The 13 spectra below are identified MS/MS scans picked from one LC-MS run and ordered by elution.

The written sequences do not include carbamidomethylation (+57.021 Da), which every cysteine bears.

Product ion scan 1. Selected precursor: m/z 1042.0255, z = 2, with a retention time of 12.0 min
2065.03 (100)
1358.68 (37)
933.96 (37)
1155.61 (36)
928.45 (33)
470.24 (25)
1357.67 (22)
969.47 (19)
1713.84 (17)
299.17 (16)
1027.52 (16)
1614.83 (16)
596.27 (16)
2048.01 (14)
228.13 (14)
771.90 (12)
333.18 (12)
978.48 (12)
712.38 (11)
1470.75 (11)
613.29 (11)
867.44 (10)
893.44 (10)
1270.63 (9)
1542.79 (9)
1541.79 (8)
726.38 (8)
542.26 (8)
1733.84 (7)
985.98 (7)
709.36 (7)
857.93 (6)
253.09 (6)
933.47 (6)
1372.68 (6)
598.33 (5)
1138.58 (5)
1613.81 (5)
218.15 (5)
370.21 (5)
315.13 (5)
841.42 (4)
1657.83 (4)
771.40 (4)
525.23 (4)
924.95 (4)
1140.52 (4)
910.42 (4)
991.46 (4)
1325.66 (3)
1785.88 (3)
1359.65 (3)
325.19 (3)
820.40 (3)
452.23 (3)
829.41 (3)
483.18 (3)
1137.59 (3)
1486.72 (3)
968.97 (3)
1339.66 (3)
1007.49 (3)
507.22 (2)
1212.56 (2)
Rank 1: LNAAGDAISDKVSENKHDAK (99%)
Elemental formula: C86H143N27O33
Stretches of unproven order: L1-N2, G5-D6
Fragment annotation:
| m/z | ion |
|---|---|
| 218.15 | y2 |
| 228.13 | b2 |
| 253.09 | internal HD |
| 299.17 | b3 |
| 315.13 | internal AAGD |
| 333.18 | y3 |
| 370.21 | b4 |
| 452.23 | y4-H2O |
| 470.24 | y4 |
| 525.23 | b6-NH3 |
| 542.26 | b6 |
| 596.27 | b7-NH3 |
| 598.33 | y5 |
| 613.29 | b7 |
| 709.36 | b8-NH3 |
| 712.38 | y6 |
| 726.38 | b8 |
| 771.40 | y14²⁺ |
| 820.40 | y15-NH3²⁺ |
| 841.42 | y7 |
| 867.44 | b17-NH3²⁺ |
| 910.42 | b10-H2O |
| 924.95 | b18-NH3²⁺ |
| 928.45 | b10 |
| 933.47 | b18²⁺ |
| 968.97 | b19²⁺ |
| 1027.52 | y9 |
| 1137.59 | b12-H2O |
| 1138.58 | b12-NH3 |
| 1155.61 | b12 |
| 1270.63 | y11 |
| 1339.66 | y12-H2O |
| 1357.67 | y12 |
| 1470.75 | y13 |
| 1541.79 | y14 |
| 1542.79 | y14 M+1 |
| 1613.81 | b16 |
| 1713.84 | y16 |
| 1733.84 | b17-NH3 |

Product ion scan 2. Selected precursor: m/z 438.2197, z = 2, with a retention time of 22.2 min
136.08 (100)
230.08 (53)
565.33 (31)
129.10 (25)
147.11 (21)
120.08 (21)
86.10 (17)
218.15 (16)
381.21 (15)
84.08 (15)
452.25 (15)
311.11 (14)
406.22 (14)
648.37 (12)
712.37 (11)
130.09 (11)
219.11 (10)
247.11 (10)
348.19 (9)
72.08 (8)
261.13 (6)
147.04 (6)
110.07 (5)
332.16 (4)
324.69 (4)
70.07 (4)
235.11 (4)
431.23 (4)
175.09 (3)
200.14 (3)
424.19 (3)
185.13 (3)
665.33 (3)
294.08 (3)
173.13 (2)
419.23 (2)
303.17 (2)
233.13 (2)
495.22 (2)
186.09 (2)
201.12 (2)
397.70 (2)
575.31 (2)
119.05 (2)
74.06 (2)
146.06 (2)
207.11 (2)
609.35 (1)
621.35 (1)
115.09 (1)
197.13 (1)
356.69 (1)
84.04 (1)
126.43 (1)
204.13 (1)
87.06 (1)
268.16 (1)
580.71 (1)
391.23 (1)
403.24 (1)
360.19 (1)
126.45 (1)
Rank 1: YM(+15.99)LAYAK (99%)
Elemental formula: C41H62N8O11S
Species: Sordaria macrospora
Stretches of unproven order: none
Fragment annotation:
| m/z | ion |
|---|---|
| 84.08 | imm. K-NH3 |
| 86.10 | imm. L/I |
| 129.10 | y1-H2O |
| 130.09 | y1-NH3 |
| 136.08 | imm. Y |
| 147.11 | y1 |
| 185.13 | internal LA |
| 200.14 | y2-H2O |
| 201.12 | y2-NH3 |
| 207.11 | internal AY-CO |
| 218.15 | y2 |
| 233.13 | internal M(+15.99)L-CO |
| 235.11 | internal AY |
| 247.11 | b2-CH4SO |
| 261.13 | internal M(+15.99)L |
| 311.11 | b2 |
| 324.69 | y6-CH4SO²⁺ |
| 332.16 | internal M(+15.99)LA |
| 348.19 | internal LAY |
| 356.69 | y6²⁺ |
| 360.19 | b3-CH4SO |
| 381.21 | y3 |
| 406.22 | prec-CH4SO²⁺ |
| 419.23 | internal LAYA |
| 424.19 | b3 |
| 431.23 | b4-CH4SO |
| 452.25 | y4 |
| 495.22 | b4 |
| 565.33 | y5 |
| 648.37 | y6-CH4SO |
| 665.33 | b6-CH4SO |
| 712.37 | y6 |

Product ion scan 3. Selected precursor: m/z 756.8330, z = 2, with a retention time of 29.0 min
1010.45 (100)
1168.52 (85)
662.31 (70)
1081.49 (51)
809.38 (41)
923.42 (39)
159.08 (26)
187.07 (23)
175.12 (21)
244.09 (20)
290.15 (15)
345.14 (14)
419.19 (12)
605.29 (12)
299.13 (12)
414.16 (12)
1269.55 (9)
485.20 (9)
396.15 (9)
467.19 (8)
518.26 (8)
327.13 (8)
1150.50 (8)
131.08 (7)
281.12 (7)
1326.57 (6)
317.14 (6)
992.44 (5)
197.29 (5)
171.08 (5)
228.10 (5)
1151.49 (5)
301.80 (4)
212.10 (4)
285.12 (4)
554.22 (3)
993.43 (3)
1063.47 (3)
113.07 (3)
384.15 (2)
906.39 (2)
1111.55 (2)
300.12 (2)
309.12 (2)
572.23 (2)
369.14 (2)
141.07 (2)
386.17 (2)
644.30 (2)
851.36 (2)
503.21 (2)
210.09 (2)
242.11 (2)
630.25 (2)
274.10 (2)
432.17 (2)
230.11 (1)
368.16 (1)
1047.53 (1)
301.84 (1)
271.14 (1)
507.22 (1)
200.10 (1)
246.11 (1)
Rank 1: DAGTSASNFGSVEDR (99%)
Elemental formula: C60H93N19O27
Species: Sordaria macrospora
Stretches of unproven order: D1-A2
Fragment annotation:
| m/z | ion |
|---|---|
| 159.08 | a2 |
| 175.12 | y1 |
| 187.07 | b2 |
| 212.10 | internal AGT-H2O |
| 228.10 | internal GTS-H2O |
| 230.11 | internal AGT |
| 244.09 | b3 |
| 246.11 | internal GTS |
| 290.15 | y2 |
| 317.14 | a4 |
| 327.13 | b4-H2O |
| 345.14 | b4 |
| 414.16 | b5-H2O |
| 419.19 | y3 |
| 432.17 | b5 |
| 485.20 | b6-H2O |
| 503.21 | b6 |
| 518.26 | y4 |
| 572.23 | b7-H2O |
| 605.29 | y5 |
| 644.30 | y6-H2O |
| 662.31 | y6 |
| 809.38 | y7 |
| 851.36 | b9 |
| 906.39 | y8-NH3 |
| 923.42 | y8 |
| 992.44 | y9-H2O |
| 993.43 | y9-NH3 |
| 1010.45 | y9 |
| 1081.49 | y10 |
| 1150.50 | y11-H2O |
| 1151.49 | y11-NH3 |
| 1168.52 | y11 |

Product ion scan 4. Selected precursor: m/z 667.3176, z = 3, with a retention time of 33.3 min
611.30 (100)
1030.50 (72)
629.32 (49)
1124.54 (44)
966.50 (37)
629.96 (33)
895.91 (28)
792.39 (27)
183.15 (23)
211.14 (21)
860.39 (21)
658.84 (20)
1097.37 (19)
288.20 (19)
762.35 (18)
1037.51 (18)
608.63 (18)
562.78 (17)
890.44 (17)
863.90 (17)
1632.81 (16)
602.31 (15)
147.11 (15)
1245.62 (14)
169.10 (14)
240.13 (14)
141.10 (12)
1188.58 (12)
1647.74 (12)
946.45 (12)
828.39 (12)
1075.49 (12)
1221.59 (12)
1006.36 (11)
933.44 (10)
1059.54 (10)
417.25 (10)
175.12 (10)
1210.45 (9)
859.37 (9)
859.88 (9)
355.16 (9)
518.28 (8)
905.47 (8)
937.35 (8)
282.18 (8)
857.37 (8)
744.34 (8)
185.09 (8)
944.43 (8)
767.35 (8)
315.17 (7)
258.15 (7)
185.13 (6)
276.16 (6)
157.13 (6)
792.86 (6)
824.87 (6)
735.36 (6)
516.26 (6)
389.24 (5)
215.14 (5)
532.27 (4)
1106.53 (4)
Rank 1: LPAADGDDSKPGPSAM(+15.99)GELR (99%)
Elemental formula: C82H134N24O32S
Species: Sordaria macrospora
Stretches of unproven order: L1-P2, D5-D8, S9-K10, S14-G17
Fragment annotation:
| m/z | ion |
|---|---|
| 175.12 | y1 |
| 183.15 | a2 |
| 211.14 | b2 |
| 240.13 | internal PAA |
| 282.18 | b3 |
| 288.20 | y2 |
| 355.16 | internal PAAD |
| 417.25 | y3 |
| 611.30 | b13²⁺ |
| 762.35 | y7-NH3 |
| 859.88 | y17²⁺ |
| 933.44 | y9 |
| 966.50 | y10-CH4SO |
| 1030.50 | y10 |
| 1106.53 | b12-H2O |
| 1124.54 | b12 |
| 1221.59 | b13 |
| 1245.62 | y12 |
| 1647.74 | y16 |
Likely interfering peptide: LPSFKEDELEK [z=2] - y1 147.11, y2 276.16, y3 389.24, y4 518.28, y7 890.44, b8 946.45, y8 1037.51, b9 1059.54, b10 1188.58

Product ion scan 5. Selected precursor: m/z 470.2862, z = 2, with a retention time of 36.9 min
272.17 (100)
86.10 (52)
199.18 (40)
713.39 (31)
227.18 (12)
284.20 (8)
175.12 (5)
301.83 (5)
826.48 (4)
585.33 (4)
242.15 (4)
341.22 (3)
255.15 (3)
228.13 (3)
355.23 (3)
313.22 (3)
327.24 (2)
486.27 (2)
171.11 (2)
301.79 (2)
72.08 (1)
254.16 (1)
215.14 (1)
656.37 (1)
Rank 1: ILGAVVDPR (99%)
Elemental formula: C42H74N12O12
Species: Sordaria macrospora
Stretches of unproven order: V6-D7
Fragment annotation:
| m/z | ion |
|---|---|
| 72.08 | imm. V |
| 86.10 | imm. L/I |
| 171.11 | internal LG |
| 175.12 | y1 |
| 199.18 | a2 |
| 227.18 | b2 |
| 228.13 | internal GAV |
| 242.15 | internal LGA |
| 254.16 | y2-H2O |
| 255.15 | y2-NH3 |
| 272.17 | y2 |
| 284.20 | b3 |
| 327.24 | a4 |
| 341.22 | internal LGAV |
| 355.23 | b4 |
| 486.27 | y4 |
| 585.33 | y5 |
| 713.39 | y7 |
| 826.48 | y8 |

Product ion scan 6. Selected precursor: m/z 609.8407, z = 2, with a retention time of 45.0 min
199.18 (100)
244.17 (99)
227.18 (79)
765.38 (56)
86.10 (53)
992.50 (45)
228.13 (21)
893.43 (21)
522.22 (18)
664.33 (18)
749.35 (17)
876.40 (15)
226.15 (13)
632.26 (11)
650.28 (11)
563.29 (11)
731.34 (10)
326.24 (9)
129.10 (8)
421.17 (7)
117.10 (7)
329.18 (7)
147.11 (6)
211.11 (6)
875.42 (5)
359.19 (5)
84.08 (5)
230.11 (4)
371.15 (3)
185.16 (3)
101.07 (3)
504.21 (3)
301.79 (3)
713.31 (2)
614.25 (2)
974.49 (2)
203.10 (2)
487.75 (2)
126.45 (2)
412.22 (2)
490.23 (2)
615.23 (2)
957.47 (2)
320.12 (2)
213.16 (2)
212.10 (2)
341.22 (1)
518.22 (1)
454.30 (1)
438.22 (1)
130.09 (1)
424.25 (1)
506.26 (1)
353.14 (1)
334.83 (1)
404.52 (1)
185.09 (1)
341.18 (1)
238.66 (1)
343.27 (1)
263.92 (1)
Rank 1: LIVQTTGFDPK (99%)
Elemental formula: C56H91N13O17
Species: Sordaria macrospora
Stretches of unproven order: none
Fragment annotation:
| m/z | ion |
|---|---|
| 84.08 | imm. K-NH3 |
| 86.10 | imm. L/I |
| 101.07 | imm. Q |
| 129.10 | y1-H2O |
| 130.09 | y1-NH3 |
| 147.11 | y1 |
| 185.09 | internal TT-H2O |
| 185.16 | internal IV-CO |
| 199.18 | a2 |
| 203.10 | internal TT |
| 212.10 | internal QT-H2O |
| 213.16 | internal IV |
| 226.15 | y2-H2O |
| 227.18 | b2 |
| 228.13 | internal VQ |
| 230.11 | internal QT |
| 244.17 | y2 |
| 320.12 | internal GFD |
| 326.24 | b3 |
| 329.18 | internal VQT |
| 341.18 | y3-H2O |
| 341.22 | internal IVQ |
| 359.19 | y3 |
| 421.17 | internal TGFD |
| 438.22 | y8-H2O²⁺ |
| 454.30 | b4 |
| 487.75 | y9-H2O²⁺ |
| 506.26 | y4 |
| 563.29 | y5 |
| 664.33 | y6 |
| 765.38 | y7 |
| 875.42 | y8-H2O |
| 876.40 | y8-NH3 |
| 893.43 | y8 |
| 974.49 | y9-H2O |
| 992.50 | y9 |

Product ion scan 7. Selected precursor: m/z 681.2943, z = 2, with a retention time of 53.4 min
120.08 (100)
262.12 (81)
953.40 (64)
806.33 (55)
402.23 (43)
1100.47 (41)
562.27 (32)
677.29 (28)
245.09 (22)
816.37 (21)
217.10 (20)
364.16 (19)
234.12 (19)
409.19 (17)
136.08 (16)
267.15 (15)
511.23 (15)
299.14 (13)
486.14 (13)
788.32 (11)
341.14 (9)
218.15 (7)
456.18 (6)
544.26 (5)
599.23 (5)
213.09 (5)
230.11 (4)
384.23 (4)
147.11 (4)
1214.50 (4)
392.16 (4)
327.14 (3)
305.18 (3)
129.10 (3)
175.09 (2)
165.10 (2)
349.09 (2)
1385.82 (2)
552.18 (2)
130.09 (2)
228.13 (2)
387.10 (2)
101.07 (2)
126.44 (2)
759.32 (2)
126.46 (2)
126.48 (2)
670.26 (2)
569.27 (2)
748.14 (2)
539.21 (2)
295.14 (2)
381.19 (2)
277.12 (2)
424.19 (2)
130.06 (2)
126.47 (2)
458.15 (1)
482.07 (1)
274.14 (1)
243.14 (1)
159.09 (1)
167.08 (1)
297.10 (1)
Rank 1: FNFFEDCPSAK (99%)
Elemental formula: C62H84N14O19S
Species: Sordaria macrospora
Stretches of unproven order: none
Fragment annotation:
| m/z | ion |
|---|---|
| 120.08 | imm. F |
| 129.10 | y1-H2O |
| 130.09 | y1-NH3 |
| 147.11 | y1 |
| 218.15 | y2 |
| 234.12 | a2 |
| 245.09 | b2-NH3 |
| 262.12 | b2 |
| 267.15 | internal FF-CO |
| 277.12 | internal FE |
| 295.14 | internal FF |
| 305.18 | y3 |
| 381.19 | a3 |
| 384.23 | y4-H2O |
| 392.16 | b3-NH3 |
| 402.23 | y4 |
| 409.19 | b3 |
| 424.19 | internal FFE |
| 539.21 | internal FFED |
| 544.26 | y5-H2O |
| 552.18 | internal FEDC |
| 562.27 | y5 |
| 677.29 | y6 |
| 788.32 | y7-H2O |
| 806.33 | y7 |
| 953.40 | y8 |
| 1100.47 | y9 |
| 1214.50 | y10 |

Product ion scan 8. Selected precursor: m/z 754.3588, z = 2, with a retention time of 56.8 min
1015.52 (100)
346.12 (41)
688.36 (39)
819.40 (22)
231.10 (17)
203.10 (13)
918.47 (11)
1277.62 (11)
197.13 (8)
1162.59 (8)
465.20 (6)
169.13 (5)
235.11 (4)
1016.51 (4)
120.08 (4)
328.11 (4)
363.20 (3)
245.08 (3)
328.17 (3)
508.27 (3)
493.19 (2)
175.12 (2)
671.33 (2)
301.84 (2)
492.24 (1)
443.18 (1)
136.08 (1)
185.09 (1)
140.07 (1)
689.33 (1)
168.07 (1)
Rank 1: TEDFPVMPVETSR (99%)
Elemental formula: C65H102N16O23S
Species: Sordaria macrospora
Stretches of unproven order: T1-E2, P8-V9, T11-S12
Fragment annotation:
| m/z | ion |
|---|---|
| 120.08 | imm. F |
| 169.13 | internal PV-CO |
| 175.12 | y1 |
| 197.13 | internal PV |
| 203.10 | a2 |
| 231.10 | b2 |
| 245.08 | internal ED |
| 328.11 | b3-H2O |
| 328.17 | internal PVM |
| 346.12 | b3 |
| 363.20 | y3 |
| 465.20 | a4 |
| 492.24 | y4 |
| 493.19 | b4 |
| 508.27 | y9²⁺ |
| 671.33 | y6-NH3 |
| 688.36 | y6 |
| 819.40 | y7 |
| 918.47 | y8 |
| 1015.52 | y9 |
| 1162.59 | y10 |
| 1277.62 | y11 |

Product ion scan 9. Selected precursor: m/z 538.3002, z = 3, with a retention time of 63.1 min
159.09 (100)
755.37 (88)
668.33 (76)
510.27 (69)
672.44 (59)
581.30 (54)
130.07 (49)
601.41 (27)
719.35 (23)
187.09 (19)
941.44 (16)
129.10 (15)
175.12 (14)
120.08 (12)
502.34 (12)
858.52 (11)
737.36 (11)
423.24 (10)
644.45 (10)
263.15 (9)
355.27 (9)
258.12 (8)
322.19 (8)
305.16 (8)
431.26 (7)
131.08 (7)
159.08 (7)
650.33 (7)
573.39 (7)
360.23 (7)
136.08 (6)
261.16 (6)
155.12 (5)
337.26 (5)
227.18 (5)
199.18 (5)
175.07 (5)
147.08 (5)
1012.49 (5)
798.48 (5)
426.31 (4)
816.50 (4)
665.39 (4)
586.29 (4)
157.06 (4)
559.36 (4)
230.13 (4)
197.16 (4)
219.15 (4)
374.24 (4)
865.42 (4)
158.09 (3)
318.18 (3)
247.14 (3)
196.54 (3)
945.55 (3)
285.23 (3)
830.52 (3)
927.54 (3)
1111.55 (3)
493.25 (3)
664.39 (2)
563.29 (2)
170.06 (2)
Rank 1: KLIFVAWSSASTFR (99%)
Elemental formula: C77H117N19O19
Species: Sordaria macrospora
Stretches of unproven order: K1-I3
Fragment annotation:
| m/z | ion |
|---|---|
| 120.08 | imm. F |
| 131.08 | internal SA-CO |
| 147.08 | internal SS-CO |
| 157.06 | internal SS-H2O |
| 158.09 | y1-NH3 |
| 159.08 | internal SA |
| 159.09 | imm. W |
| 175.07 | internal SS |
| 175.12 | y1 |
| 199.18 | internal LI-CO |
| 219.15 | internal FV-CO |
| 227.18 | internal LI |
| 230.13 | internal AW-CO |
| 247.14 | internal FV |
| 258.12 | internal AW |
| 261.16 | internal IF |
| 305.16 | y2-NH3 |
| 318.18 | internal FVA |
| 322.19 | y2 |
| 337.26 | b3-H2O |
| 355.27 | b3 |
| 360.23 | internal IFV |
| 374.24 | internal LIF |
| 423.24 | y3 |
| 431.26 | internal IFVA |
| 502.34 | b4 |
| 510.27 | y4 |
| 563.29 | y5-H2O |
| 581.30 | y5 |
| 601.41 | b5 |
| 644.45 | a6 |
| 650.33 | y6-H2O |
| 668.33 | y6 |
| 672.44 | b6 |
| 737.36 | y7-H2O |
| 755.37 | y7 |
| 830.52 | a7 |
| 858.52 | b7 |
| 927.54 | b8-H2O |
| 941.44 | y8 |
| 945.55 | b8 |
| 1012.49 | y9 |
| 1111.55 | y10 |

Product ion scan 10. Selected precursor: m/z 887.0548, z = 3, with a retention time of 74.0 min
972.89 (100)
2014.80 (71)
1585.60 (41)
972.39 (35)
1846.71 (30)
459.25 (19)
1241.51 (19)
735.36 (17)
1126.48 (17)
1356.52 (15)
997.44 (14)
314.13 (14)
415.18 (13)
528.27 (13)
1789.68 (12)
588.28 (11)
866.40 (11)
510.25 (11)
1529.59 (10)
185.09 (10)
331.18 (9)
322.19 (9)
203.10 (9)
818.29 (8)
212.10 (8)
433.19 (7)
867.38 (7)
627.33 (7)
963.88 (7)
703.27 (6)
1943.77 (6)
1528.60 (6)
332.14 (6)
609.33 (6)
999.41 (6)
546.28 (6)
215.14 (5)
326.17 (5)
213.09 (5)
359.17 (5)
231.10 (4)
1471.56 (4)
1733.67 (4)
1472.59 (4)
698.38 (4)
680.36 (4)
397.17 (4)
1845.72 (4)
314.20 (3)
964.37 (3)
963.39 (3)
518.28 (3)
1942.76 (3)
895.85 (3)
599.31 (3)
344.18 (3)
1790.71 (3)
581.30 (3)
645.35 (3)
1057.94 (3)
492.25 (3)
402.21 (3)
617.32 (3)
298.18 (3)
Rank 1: TTETLVAPGGFGGDDDEMMFEHFR (99%)
Elemental formula: C115H167N29O40S2
Species: Sordaria macrospora
Stretches of unproven order: G10-F11, F20-E21, F23-R24
Fragment annotation:
| m/z | ion |
|---|---|
| 203.10 | b2 |
| 212.10 | internal PGG |
| 213.09 | internal TE-H2O |
| 215.14 | internal TL |
| 231.10 | internal TE |
| 314.13 | b3-H2O |
| 314.20 | internal TLV |
| 322.19 | y2 |
| 326.17 | internal ETL-H2O |
| 332.14 | b3 |
| 344.18 | internal ETL |
| 359.17 | internal PGGF |
| 415.18 | b4-H2O |
| 433.19 | b4 |
| 459.25 | y3 |
| 518.28 | a5 |
| 528.27 | b5-H2O |
| 546.28 | b5 |
| 627.33 | b6-H2O |
| 645.35 | b6 |
| 698.38 | b7-H2O |
| 735.36 | y5 |
| 866.40 | y6 |
| 963.39 | y17-H2O²⁺ |
| 963.88 | y17-NH3²⁺ |
| 972.39 | y17²⁺ |
| 997.44 | y7 |
| 1126.48 | y8 |
| 1241.51 | y9 |
| 1356.52 | y10 |
| 1471.56 | y11 |
| 1528.60 | y12 |
| 1529.59 | y12 M+1 |
| 1585.60 | y13 |
| 1789.68 | y15 |
| 1846.71 | y16 |
| 1943.77 | y17 |
| 2014.80 | y18 |

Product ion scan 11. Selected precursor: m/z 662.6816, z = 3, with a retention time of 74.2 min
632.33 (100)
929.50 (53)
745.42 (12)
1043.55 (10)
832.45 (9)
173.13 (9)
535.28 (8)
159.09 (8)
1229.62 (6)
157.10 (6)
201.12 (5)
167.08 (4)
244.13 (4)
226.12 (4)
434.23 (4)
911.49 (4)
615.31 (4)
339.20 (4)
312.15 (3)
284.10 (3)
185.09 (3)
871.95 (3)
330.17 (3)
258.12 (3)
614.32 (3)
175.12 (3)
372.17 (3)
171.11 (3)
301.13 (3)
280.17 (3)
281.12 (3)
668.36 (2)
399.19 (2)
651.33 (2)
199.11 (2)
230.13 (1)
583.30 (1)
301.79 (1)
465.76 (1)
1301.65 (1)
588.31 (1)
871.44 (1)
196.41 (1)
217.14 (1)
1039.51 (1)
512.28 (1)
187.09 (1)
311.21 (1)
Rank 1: GVSIESIAWNPSLPTASTR (99%)
Elemental formula: C87H140N24O29
Species: Sordaria macrospora
Stretches of unproven order: G1-V2, I4-A8, A16-T18
Fragment annotation:
| m/z | ion |
|---|---|
| 157.10 | b2 |
| 159.09 | imm. W |
| 167.08 | internal PS-H2O |
| 171.11 | internal PT-CO |
| 173.13 | internal SI-CO |
| 175.12 | y1 |
| 185.09 | internal PS |
| 199.11 | internal PT |
| 201.12 | internal SI |
| 226.12 | b3-H2O |
| 230.13 | internal AW-CO |
| 244.13 | b3 |
| 258.12 | internal AW |
| 301.13 | internal WN |
| 312.15 | internal SIE-H2O |
| 330.17 | internal SIE |
| 339.20 | b4-H2O |
| 372.17 | internal AWN |
| 434.23 | y4 |
| 535.28 | y5 |
| 614.32 | y6-H2O |
| 615.31 | y11²⁺ |
| 632.33 | y6 |
| 668.36 | b7-H2O |
| 745.42 | y7 |
| 832.45 | y8 |
| 871.95 | y16²⁺ |
| 911.49 | y9-H2O |
| 929.50 | y9 |
| 1043.55 | y10 |
| 1229.62 | y11 |

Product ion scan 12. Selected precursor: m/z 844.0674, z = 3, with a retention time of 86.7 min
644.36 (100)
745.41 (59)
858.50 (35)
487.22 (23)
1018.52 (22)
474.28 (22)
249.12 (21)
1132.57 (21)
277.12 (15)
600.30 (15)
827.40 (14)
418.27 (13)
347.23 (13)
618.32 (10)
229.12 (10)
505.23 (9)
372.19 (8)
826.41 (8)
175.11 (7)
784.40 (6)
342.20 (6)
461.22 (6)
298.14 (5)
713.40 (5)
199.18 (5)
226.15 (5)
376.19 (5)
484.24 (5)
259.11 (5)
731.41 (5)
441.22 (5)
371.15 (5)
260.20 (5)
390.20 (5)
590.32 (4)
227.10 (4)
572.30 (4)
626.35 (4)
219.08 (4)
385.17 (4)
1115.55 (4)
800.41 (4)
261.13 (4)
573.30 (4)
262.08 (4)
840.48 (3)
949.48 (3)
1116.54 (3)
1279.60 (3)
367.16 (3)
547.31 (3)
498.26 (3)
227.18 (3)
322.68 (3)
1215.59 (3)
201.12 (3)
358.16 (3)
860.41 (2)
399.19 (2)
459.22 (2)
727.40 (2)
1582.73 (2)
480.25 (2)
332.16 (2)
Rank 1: EFLDLLM(+15.99)ASTNM(+15.99)NCLTPEASLK (99%)
Elemental formula: C107H176N26O38S3
Species: Sordaria macrospora
Stretches of unproven order: E1-F2, L6-A8, S9-N11, L21-K22
Fragment annotation:
| m/z | ion |
|---|---|
| 199.18 | internal LL-CO |
| 201.12 | y4-NH3²⁺ |
| 219.08 | internal M(+15.99)A |
| 227.10 | internal PE |
| 227.18 | internal LL |
| 229.12 | internal LD |
| 249.12 | a2 |
| 259.11 | b2-H2O |
| 260.20 | y2 |
| 261.13 | internal LM(+15.99) |
| 262.08 | internal NM(+15.99) |
| 277.12 | b2 |
| 298.14 | internal PEA |
| 322.68 | y6²⁺ |
| 332.16 | internal LM(+15.99)A |
| 342.20 | internal LDL |
| 347.23 | y3 |
| 372.19 | b3-H2O |
| 376.19 | internal FLD |
| 385.17 | internal PEAS |
| 390.20 | b3 |
| 399.19 | internal TPEA |
| 418.27 | y4 |
| 487.22 | b4-H2O |
| 498.26 | internal PEASL |
| 505.23 | b4 |
| 547.31 | y5 |
| 590.32 | a5 |
| 600.30 | b5-H2O |
| 618.32 | b5 |
| 626.35 | y6-H2O |
| 644.36 | y6 |
| 713.40 | b6-H2O |
| 727.40 | y7-H2O |
| 745.41 | y7 |
| 840.48 | y8-H2O |
| 858.50 | y8 |
| 949.48 | b8 |
| 1018.52 | y9 |
| 1115.55 | y10-NH3 |
| 1132.57 | y10 |
| 1279.60 | y11 |

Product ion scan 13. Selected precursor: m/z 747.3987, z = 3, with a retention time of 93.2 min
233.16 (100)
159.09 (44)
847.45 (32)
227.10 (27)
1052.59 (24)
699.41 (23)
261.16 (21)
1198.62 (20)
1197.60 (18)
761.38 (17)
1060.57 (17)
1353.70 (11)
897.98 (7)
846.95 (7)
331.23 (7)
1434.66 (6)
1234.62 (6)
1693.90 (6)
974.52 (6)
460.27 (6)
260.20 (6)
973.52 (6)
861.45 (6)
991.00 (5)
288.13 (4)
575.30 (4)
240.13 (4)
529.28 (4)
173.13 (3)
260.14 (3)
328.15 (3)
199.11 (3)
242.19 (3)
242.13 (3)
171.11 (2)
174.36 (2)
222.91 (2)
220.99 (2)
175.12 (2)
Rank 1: FIWTPELGVHSLVWDEALK (99%)
Elemental formula: C108H158N24O28
Species: Sordaria macrospora
Stretches of unproven order: F1-I2, W3-T4, P5-L7, G8-V9, L12-V13, L18-K19
Fragment annotation:
| m/z | ion |
|---|---|
| 171.11 | internal LG |
| 199.11 | internal TP |
| 227.10 | internal PE |
| 233.16 | a2 |
| 242.19 | y2-H2O |
| 260.14 | internal WT-CO |
| 260.20 | y2 |
| 261.16 | b2 |
| 288.13 | internal WT |
| 328.15 | internal TPE |
| 331.23 | y3 |
| 460.27 | y4 |
| 575.30 | y5 |
| 761.38 | y6 |
| 846.95 | y15²⁺ |
| 973.52 | y8 |
| 991.00 | b17²⁺ |
| 1060.57 | y9 |
| 1197.60 | y10 |
| 1353.70 | y12 |

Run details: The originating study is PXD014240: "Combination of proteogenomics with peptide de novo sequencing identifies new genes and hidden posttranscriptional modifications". Sample from Sordaria macrospora. Recorded for this sample: strain: R19027 (wild type); genotype: wild type; genome: PRJNA391581; material: mycelium; time: 7 days; medium: BMM liquid medium; method: trypsin digestion, pH 8. The sample was digested using trypsin.